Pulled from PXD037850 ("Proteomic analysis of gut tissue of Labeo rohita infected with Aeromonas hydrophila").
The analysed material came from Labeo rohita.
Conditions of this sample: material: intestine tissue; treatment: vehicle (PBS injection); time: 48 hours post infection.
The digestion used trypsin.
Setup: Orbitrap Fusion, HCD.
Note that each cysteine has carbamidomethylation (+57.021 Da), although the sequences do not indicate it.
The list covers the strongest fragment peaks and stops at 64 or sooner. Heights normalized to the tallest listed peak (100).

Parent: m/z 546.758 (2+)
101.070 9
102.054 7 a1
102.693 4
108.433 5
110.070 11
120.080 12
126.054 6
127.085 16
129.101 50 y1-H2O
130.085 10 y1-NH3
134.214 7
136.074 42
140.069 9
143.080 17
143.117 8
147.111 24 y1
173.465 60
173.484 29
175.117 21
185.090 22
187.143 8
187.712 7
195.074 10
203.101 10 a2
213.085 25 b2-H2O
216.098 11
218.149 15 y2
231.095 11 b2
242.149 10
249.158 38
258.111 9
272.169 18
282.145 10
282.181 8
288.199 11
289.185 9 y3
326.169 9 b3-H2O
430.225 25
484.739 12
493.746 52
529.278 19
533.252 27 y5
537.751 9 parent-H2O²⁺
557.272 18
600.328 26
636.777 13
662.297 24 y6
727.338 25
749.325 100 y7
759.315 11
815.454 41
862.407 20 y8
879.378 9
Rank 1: ETLSEDEAAK, 99%
Mods: none | Calculated monoisotopic mass: 1091.4982 Da | Backbone bonds with an ion: 7 of 9 | Precursor neutral mass: 1091.501 Da | Order not fixed by the main ion series: E1-T2, D6-E7